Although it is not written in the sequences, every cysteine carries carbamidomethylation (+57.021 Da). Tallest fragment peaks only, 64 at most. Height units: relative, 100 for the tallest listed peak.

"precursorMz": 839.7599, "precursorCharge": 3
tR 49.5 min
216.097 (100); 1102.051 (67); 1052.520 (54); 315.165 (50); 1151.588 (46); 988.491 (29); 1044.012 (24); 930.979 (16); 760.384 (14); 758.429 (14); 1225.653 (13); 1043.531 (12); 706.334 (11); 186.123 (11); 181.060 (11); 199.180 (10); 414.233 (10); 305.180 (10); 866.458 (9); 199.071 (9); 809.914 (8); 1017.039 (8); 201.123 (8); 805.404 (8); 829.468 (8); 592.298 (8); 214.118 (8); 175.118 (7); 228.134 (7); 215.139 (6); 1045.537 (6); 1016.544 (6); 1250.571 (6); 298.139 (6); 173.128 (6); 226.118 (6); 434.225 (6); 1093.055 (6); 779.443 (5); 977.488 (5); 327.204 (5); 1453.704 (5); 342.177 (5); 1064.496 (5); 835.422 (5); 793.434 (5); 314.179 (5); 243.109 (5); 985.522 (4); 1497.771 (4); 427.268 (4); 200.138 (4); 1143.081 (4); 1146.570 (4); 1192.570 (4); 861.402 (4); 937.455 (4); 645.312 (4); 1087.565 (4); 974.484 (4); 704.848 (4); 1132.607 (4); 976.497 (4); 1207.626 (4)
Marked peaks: {"y3+ +GTK": 305.180, "y4+ +E": 434.225, "y6+ +SA": 592.298, "y7+ +N": 706.334, "y8+ +V": 805.404, "y10+ +QM": 1064.496, "y12+ +GE": 1250.571, "y14++ +RL": 760.384, "y15++ +V": 809.914, "y16++ +L": 866.458, "y17++ +E": 930.979, "y18++ +D": 988.491, "y19++ +Q": 1052.520, "y20++ +V": 1102.051, "y21++ +V": 1151.588, "b2+ +SQ": 216.097, "b3+ +V": 315.165, "b4+ +V": 414.233, "y19-NH3++": 1044.012, "y20-H2O++": 1093.055, "y21-NH3++": 1143.081, "b2-NH3+": 199.071, "b3-NH3+": 298.139, "internal-VN-CO": 186.123, "internal-QV-CO": 200.138, "internal-VN": 214.118, "internal-QV": 228.134, "internal-QVV": 327.204}
Possible peptides:
  SQVVQDELVRLGEQMVNSAEGTK [almost certain, 99%]
Modifications: none
Formula: C104H177N31O39S
Monoisotopic mass: 2516.2541 Da
Mass error: +1.5 ppm
Order not fixed by the main ion series: S1-Q2, R10-L11, G12-E13, Q14-M15, S18-A19, G21-K23

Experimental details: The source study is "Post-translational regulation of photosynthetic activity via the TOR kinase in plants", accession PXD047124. Organism: Nicotiana benthamiana. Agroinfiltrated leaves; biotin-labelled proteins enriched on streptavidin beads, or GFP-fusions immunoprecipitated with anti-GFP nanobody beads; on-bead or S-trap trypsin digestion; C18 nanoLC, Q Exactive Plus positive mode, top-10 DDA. Recorded for this sample: material: leaf; treatment: AZD-8055 (TOR inhibitor); dose: 10 µM. The peptides result from digestion with trypsin. Fragmentation type: HCD.